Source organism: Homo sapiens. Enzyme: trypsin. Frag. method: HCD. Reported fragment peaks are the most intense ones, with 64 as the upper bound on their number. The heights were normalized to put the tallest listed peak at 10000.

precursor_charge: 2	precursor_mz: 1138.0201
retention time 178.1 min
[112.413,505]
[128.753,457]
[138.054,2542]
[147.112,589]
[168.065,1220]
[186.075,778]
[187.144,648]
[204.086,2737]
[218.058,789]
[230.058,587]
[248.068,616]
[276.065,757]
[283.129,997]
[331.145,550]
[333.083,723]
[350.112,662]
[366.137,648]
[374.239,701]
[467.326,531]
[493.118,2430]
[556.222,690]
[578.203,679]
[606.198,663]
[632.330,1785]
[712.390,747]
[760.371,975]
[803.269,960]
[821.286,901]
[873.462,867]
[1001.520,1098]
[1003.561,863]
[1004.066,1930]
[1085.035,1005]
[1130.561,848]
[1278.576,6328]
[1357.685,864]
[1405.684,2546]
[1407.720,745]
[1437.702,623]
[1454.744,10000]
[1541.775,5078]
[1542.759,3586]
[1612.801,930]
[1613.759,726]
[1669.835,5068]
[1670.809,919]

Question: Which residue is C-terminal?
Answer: Lysine, K.

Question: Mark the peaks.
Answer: 147.112 y1 +K, 374.239 y3 +NL, 632.330 y5 +EE, 760.371 y6 +Q, 873.462 y7 +L, 1001.520 y8 +Q, 1130.561 y9 +E, 1357.685 y11 +NL, 1454.744 y12 +P, 1541.775 y13 +S, 1612.801 y14 +A, 1669.835 y15 +G, 276.065 b2 +N[Deamidated]C[Carbamidomethyl], 333.083 b3 +G, 493.118 b4 +C[Carbamidomethyl], 606.198 b5 +L, 821.286 b8 +GAS, 1437.702 y12-NH3, 803.269 b8-H2O, 248.068 a2, 578.203 a5, 218.058 int(C[Carbamidomethyl]G), 331.145 int(GC[Carbamidomethyl]L)

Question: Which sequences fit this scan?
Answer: N[Deamidated]C[Carbamidomethyl]GC[Carbamidomethyl]LGASPNLEQLQEENLK
Est. probability: 99%

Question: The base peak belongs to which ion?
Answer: The peak at m/z 1454.744 is y12: the last 12 residues (PNLEQLQEENLK), charge 1+.

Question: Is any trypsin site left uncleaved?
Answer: No missed cleavages.